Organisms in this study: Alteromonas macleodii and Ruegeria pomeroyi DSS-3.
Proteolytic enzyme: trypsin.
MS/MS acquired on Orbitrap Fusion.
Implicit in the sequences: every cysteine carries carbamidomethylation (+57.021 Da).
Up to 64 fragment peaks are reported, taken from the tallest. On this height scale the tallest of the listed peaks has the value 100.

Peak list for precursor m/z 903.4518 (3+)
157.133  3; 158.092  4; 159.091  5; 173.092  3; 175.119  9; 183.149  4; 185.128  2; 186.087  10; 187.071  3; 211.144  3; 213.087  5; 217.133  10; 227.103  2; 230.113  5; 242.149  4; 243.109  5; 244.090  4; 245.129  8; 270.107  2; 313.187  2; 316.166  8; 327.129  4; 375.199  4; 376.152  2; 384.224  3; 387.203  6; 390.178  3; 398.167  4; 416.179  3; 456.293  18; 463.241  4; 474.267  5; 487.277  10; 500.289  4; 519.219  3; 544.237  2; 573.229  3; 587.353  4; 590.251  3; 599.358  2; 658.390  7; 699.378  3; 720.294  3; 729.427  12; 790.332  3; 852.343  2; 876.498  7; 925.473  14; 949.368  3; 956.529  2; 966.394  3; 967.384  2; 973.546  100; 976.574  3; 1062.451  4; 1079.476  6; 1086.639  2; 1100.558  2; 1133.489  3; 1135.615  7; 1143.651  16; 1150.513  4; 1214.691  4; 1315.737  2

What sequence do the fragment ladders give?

For the precursor at m/z 903.4518 in charge state 3+, the neutral mass is 2707.334 Da.

Reading the y ions from the C-terminus, with water plus a proton (19.018) as the start:
y1 175.119: +156.101 = R
y3 375.199: +200.080 = maybe A + E; order not shown
y4 474.267: +99.068 = V
y5 587.353: +113.086 = L/I
y6 658.390: +71.037 = A
y7 729.427: +71.037 = A
y8 876.498: +147.071 = F
y9 973.546: +97.048 = P
y10 1086.639: +113.093 = L/I
y11 1143.651: +57.012 = G
y12 1214.691: +71.040 = A
y13 1315.737: +101.046 = T
MH+ exceeds the last y ion by 1392.60, corresponding to a gap that this step does not resolve

b ladder from the N-terminus, baseline proton = 1.007:
b2 186.087: +185.080 = maybe A + N, or G + Q; order not shown
b3 243.109: +57.022 = G
b4 390.178: +147.069 = F
b5 519.219: +129.041 = E
b6 590.251: +71.032 = A
b 966.394: +376.143 = a gap that this step does not resolve
b 1079.476: +113.082 = L/I
b 1150.513: +71.037 = A

Across the two ladders, b 1150.513 to the complement of y 1315.737: 243.10 = maybe D + Q, or E + N, or G + W; order not shown

What the steps support is [185.080]GFEA[376.143]LA[243.10]TAGLPFAALV[200.080]R; they leave the rest open. Each L may be isoleucine.

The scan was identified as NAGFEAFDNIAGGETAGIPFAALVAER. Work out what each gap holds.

- NA: calculated 185.080, observed 185.080
- FDN: calculated 376.138, observed 376.143
- GGE: calculated 243.086, observed 243.10
- AE: calculated 200.080, observed 200.080
The whole peptide comes to 2707.324 Da, against 2707.334 measured.

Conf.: 0.99
Peak annotations: 157.133 is internal-IA-CO, 158.092 is a2+, 173.092 is internal-TA, 175.119 is y1+, 183.149 is internal-IP-CO, 185.128 is internal-IA, 186.087 is b2+, 187.071 is internal-GE, 211.144 is internal-IP, 217.133 is internal-PF-CO, 230.113 is internal-TAG, 242.149 is internal-IAG, 243.109 is b3+, 245.129 is internal-PF, 316.166 is internal-PFA, 375.199 is y3+, 387.203 is internal-PFAA, 390.178 is b4+, 474.267 is y4+, 487.277 is y9++, 500.289 is internal-PFAAL, 519.219 is b5+, 573.229 is b6-NH3+, 587.353 is y5+, 590.251 is b6+, 599.358 is internal-PFAALV, 658.390 is y6+, 720.294 is b7-NH3+, 729.427 is y7+, 876.498 is y8+, 949.368 is b9-NH3+, 966.394 is b9+, 973.546 is y9+, 1062.451 is b10-NH3+, 1079.476 is b10+, 1086.639 is y10+, 1133.489 is b11-NH3+, 1143.651 is y11+, 1150.513 is b11+, 1214.691 is y12+, 1315.737 is y13+